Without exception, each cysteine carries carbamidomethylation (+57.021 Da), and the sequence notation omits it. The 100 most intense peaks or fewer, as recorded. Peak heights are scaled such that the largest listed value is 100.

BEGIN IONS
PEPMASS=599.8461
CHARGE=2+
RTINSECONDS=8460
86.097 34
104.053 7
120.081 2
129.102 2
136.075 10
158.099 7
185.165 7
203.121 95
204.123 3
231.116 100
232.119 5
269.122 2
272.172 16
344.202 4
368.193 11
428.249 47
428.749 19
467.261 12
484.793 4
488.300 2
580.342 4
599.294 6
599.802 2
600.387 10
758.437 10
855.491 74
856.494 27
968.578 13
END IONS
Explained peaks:
ion	m/z
y4	488.300
y7 +GNV	758.437
y8 +P	855.491
y8(2+)	428.249
y9 +L	968.578
y9(2+)	484.793
b2 +MV	231.116
b3 +L	344.202
y1-H2O	129.102
a2	203.121
internal PGN	269.122
internal PGNV	368.193
internal PGNVV	467.261
internal PGNVVI	580.342
immonium L/I	86.097
immonium M	104.053
a2 M+1	204.123
b2 M+1	232.119
y8(2+) M+1	428.749
y8 M+1	856.494
Putative peptide: MVLPGNVVIEK - probable, 90%
Calculated monoisotopic mass: 1197.6791 Da
Error: -1.2 ppm
Bonds covered: 4 of 10
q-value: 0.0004
Stretches of unproven order: M1-V2, G5-V7, V8-K11

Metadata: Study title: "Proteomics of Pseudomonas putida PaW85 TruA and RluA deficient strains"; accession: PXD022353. This sample is of Pseudomonas putida KT2440 origin. The protease used was trypsin. Measurements were performed with LTQ Orbitrap XL as the instrument.